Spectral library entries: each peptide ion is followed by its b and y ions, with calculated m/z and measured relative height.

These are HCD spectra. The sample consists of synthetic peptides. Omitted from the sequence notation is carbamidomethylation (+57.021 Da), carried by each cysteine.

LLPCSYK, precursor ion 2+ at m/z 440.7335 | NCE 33
BEGIN PEAKS
147.113=14 <y(1)+>
227.175=14 <b(2)+>
310.176=7 <y(2)+>
327.649=42 <y(5)++>
397.208=24 <y(3)+>
557.239=34 <y(4)+>
654.292=100 <y(5)+>
767.376=4 <y(6)+>
END PEAKS

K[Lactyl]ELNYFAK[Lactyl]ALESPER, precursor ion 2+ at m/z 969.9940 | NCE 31
BEGIN PEAKS
175.119=93 <y(1)+>
304.162=3 <y(2)+>
330.166=73 <b(2)+>
401.209=51 <y(7)++>
401.214=51 <y(3)+>
443.250=33 <b(3)+>
488.246=71 <y(4)+>
610.320=8 <y(10)++>
617.289=32 <y(5)+>
730.373=39 <y(6)+>
801.410=30 <y(7)+>
867.425=9 <b(6)+>
1001.526=67 <y(8)+>
1072.563=21 <y(9)+>
1219.632=100 <y(10)+>
1382.695=29 <y(11)+>
1496.738=4 <y(12)+>
END PEAKS

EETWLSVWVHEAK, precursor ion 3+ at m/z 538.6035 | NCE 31
BEGIN PEAKS
147.113=32 <y(1)+>
218.150=21 <y(2)+>
259.092=11 <b(2)+>
347.193=23 <y(3)+>
385.203=21 <y(6)++>
434.737=19 <y(7)++>
478.253=15 <y(8)++>
484.251=48 <y(4)+>
534.795=38 <y(9)++>
583.320=33 <y(5)+>
627.835=4 <y(10)++>
734.349=7 <b(12)++>
769.399=100 <y(6)+>
868.468=26 <y(7)+>
955.500=52 <y(8)+>
1068.584=8 <y(9)+>
END PEAKS

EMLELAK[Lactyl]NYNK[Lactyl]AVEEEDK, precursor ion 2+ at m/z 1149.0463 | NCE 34
BEGIN PEAKS
147.113=36 <y(1)+>
261.090=100 <b(2)+>
262.140=44 <y(2)+>
374.174=76 <b(3)+>
391.182=44 <y(3)+>
503.217=57 <b(4)+>
520.225=42 <y(4)+>
649.268=98 <y(5)+>
748.336=50 <y(6)+>
819.373=95 <y(7)+>
1019.489=38 <y(8)+>
1133.532=44 <y(9)+>
1296.595=47 <y(10)+>
1410.638=98 <y(11)+>
1610.754=44 <y(12)+>
1681.792=44 <y(13)+>
END PEAKS

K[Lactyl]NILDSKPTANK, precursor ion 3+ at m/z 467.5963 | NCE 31
BEGIN PEAKS
147.113=19 <y(1)+>
261.156=13 <y(2)+>
265.650=24 <y(5)++>
271.171=2 <b(4)++>
315.166=38 <b(2)+>
329.698=6 <y(6)++>
332.193=11 <y(3)+>
373.214=25 <y(7)++>
428.250=35 <b(3)+>
430.727=8 <y(8)++>
433.241=8 <y(4)+>
487.269=15 <y(9)++>
530.293=100 <y(5)+>
541.334=6 <b(4)+>
543.811=15 <y(10)++>
600.833=7 <y(11)++>
656.361=8 <b(5)+>
743.393=4 <b(6)+>
745.420=5 <y(7)+>
860.447=8 <y(8)+>
871.488=1 <b(7)+>
973.531=6 <y(9)+>
END PEAKS

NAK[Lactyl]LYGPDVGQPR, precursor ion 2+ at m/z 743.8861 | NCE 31
BEGIN PEAKS
175.119=100 <y(1)+>
186.087=2 <b(2)+>
272.172=16 <y(2)+>
386.203=79 <b(3)+>
400.230=61 <y(3)+>
457.252=12 <y(4)+>
466.230=2 <b(8)++>
499.287=19 <b(4)+>
544.275=8 <b(10)++>
556.320=19 <y(5)+>
651.346=2 <y(11)++>
656.830=1 <b(12)++>
662.351=3 <b(5)+>
686.865=2 <y(12)++>
768.400=6 <y(7)+>
825.421=24 <y(8)+>
988.485=26 <y(9)+>
1101.569=10 <y(10)+>
1301.685=2 <y(11)+>
END PEAKS

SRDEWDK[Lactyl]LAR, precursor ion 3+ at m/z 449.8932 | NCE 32
BEGIN PEAKS
175.119=49 <y(1)+>
180.124=7 <y(3)++>
244.140=7 <b(2)+>
244.609=1 <b(4)++>
246.156=78 <y(2)+>
280.182=19 <y(4)++>
337.648=6 <b(5)++>
337.695=4 <y(5)++>
359.167=18 <b(3)+>
359.240=100 <y(3)+>
395.162=1 <b(6)++>
488.210=51 <b(4)+>
495.220=9 <b(7)++>
551.762=1 <b(8)++>
559.356=51 <y(4)+>
587.280=1 <b(9)++>
674.289=15 <b(5)+>
674.383=38 <y(5)+>
789.316=28 <b(6)+>
860.462=2 <y(6)+>
989.432=8 <b(7)+>
1102.516=1 <b(8)+>
END PEAKS

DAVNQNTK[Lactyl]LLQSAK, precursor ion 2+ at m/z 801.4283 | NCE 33
BEGIN PEAKS
147.113=85 <y(1)+>
187.071=95 <b(2)+>
218.150=24 <y(2)+>
286.140=51 <b(3)+>
305.182=77 <y(3)+>
400.183=20 <b(4)+>
433.241=65 <y(4)+>
528.241=10 <b(5)+>
546.325=80 <y(5)+>
659.409=66 <y(6)+>
743.332=8 <b(7)+>
859.525=51 <y(7)+>
960.572=56 <y(8)+>
1074.615=100 <y(9)+>
1202.674=42 <y(10)+>
1297.675=6 <b(11)+>
1316.717=47 <y(11)+>
END PEAKS

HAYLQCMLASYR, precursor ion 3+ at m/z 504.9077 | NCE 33
BEGIN PEAKS
175.119=30 <y(1)+>
209.103=21 <b(2)+>
243.129=2 <b(4)++>
307.158=20 <b(5)++>
338.182=8 <y(2)+>
372.167=38 <b(3)+>
387.174=12 <b(6)++>
425.214=26 <y(3)+>
485.251=43 <b(4)+>
496.251=97 <y(4)+>
609.336=100 <y(5)+>
613.309=39 <b(5)+>
740.376=35 <y(6)+>
773.340=32 <b(6)+>
900.407=29 <y(7)+>
904.380=13 <b(7)+>
END PEAKS

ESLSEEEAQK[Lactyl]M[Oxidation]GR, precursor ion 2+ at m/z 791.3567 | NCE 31
BEGIN PEAKS
175.119=100 <y(1)+>
217.082=37 <b(2)+>
232.140=9 <y(2)+>
330.166=23 <b(3)+>
379.176=10 <y(3)+>
389.697=4 <y(6)++>
417.198=19 <b(4)+>
546.241=28 <b(5)+>
579.292=12 <y(4)+>
602.272=2 <b(10)++>
707.350=12 <y(5)+>
778.388=23 <y(6)+>
804.326=2 <b(7)+>
875.363=1 <b(8)+>
907.430=7 <y(7)+>
1036.473=4 <y(8)+>
1165.515=6 <y(9)+>
1252.547=5 <y(10)+>
1452.663=2 <y(12)+>
END PEAKS

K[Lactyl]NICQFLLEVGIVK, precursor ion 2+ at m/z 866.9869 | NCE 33
BEGIN PEAKS
147.113=59 <y(1)+>
246.181=20 <y(2)+>
315.166=100 <b(2)+>
359.265=3 <y(3)+>
416.287=36 <y(4)+>
428.250=55 <b(3)+>
515.355=28 <y(5)+>
644.398=25 <y(6)+>
757.482=25 <y(7)+>
870.566=18 <y(8)+>
1017.634=32 <y(9)+>
1145.693=20 <y(10)+>
END PEAKS

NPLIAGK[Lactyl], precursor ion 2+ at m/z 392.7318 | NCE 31
BEGIN PEAKS
212.103=40 <b(2)+>
219.134=98 <y(1)+>
276.155=100 <y(2)+>
325.187=86 <b(3)+>
335.710=3 <y(6)++>
347.193=45 <y(3)+>
438.271=38 <b(4)+>
460.277=10 <y(4)+>
509.308=21 <b(5)+>
566.330=11 <b(6)+>
573.361=2 <y(5)+>
670.413=5 <y(6)+>
END PEAKS